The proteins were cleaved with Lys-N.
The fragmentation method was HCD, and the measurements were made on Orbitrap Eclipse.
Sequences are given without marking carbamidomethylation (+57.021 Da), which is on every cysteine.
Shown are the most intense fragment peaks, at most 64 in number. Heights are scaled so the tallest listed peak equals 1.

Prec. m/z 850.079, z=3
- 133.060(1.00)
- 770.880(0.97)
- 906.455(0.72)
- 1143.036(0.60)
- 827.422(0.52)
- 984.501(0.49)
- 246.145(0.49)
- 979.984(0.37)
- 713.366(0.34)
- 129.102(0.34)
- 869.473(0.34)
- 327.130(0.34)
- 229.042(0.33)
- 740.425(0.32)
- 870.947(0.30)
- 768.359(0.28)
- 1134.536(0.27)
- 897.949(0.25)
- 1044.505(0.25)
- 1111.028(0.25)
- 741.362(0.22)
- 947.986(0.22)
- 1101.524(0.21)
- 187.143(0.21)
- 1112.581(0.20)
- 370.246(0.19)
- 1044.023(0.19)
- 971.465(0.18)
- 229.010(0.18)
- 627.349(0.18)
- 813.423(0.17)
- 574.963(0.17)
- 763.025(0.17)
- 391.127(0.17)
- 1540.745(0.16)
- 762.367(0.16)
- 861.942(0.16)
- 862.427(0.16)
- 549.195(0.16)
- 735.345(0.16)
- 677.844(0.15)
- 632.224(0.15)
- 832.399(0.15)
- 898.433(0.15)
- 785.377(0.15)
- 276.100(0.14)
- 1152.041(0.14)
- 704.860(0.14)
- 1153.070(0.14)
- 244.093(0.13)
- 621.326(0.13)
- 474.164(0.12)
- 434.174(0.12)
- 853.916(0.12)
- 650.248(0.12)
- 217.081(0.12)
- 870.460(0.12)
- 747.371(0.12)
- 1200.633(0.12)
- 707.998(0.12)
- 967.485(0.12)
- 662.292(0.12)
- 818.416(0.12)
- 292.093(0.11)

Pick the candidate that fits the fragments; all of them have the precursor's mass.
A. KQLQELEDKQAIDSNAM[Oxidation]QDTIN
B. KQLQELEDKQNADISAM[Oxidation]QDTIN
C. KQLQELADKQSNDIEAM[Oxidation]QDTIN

Choose B, KQLQELEDKQNADISAM[Oxidation]QDTIN.

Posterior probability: 0.99
Explained peaks:
* 133.060 = y1
* 246.145 = y2
* 370.246 = b3
* 627.349 = b5
* 740.425 = b6
* 869.473 = b7
* 984.501 = b8
* 1112.581 = b9
* 677.844 = b11++
* 713.366 = b12++
* 1540.745 = b13
* 770.880 = b13++
* 827.422 = b14++
* 870.947 = b15++
* 906.455 = b16++
* 979.984 = b17++
* 1044.023 = b18++
* 1101.524 = b19++
* 1152.041 = b20++
* 967.485 = b8-NH3
* 704.860 = b12-NH3++
* 762.367 = b13-NH3++
* 818.416 = b14-H2O++
* 861.942 = b15-H2O++
* 862.427 = b15-NH3++
* 897.949 = b16-NH3++
* 971.465 = b17-NH3++
* 1143.036 = b20-H2O++
* 217.081 = internal-DT
* 244.093 = internal-QD
* 276.100 = internal-M[Oxidation]Q
* 391.127 = internal-M[Oxidation]QD